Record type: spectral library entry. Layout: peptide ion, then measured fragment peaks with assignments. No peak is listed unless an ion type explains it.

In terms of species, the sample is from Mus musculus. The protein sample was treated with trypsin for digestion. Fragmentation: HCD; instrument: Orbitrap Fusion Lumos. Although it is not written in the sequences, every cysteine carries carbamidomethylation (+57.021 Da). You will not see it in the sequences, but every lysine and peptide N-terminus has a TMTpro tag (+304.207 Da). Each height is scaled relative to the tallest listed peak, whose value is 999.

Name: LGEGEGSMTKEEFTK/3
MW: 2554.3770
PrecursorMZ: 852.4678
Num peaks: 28
305.2145 876 whole tag
390.3037 397 a1
418.2983 999 b1
451.3199 746 y1
475.3203 240 b2
552.3677 544 y2
576.3687 116 a3
604.3642 497 b3
661.3862 153 b4
695.4149 132 y6 2+
699.4365 563 y3
790.4260 354 b5
799.9400 178 b10 2+
811.4595 116 y8 2+
828.4773 357 y4
846.7974 262 parent-NH3 3+
847.4509 129 b6
864.4622 211 b11 2+
928.9804 112 b12 2+
934.4822 190 b7
939.5073 106 y5-H2O
957.5234 404 y5
1002.5132 131 b13 2+
1065.5212 171 b8
1069.5514 299 y14 2+
1070.0521 512 y14 2+ isotope
1166.5747 145 b9
1490.8710 96 y7
Conf.: high

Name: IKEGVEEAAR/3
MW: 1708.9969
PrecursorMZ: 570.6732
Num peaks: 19
158.0923 259 y1-NH3
175.1190 999 y1
229.1295 105 y2-NH3
305.2144 304 whole tag
317.1935 462 y3
390.3036 128 a1
418.2983 337 b1
425.8037 102 b2 2+
446.2347 275 y4
490.3246 145 b3 2+
518.8366 152 b4 2+
565.0027 144 parent-NH3 3+
568.3713 196 b5 2+
632.8906 327 b6 2+
646.8591 102 y9 2+
697.4152 410 b7 2+
731.3679 405 y7
732.9346 253 b8 2+
860.4098 177 y8
Conf.: high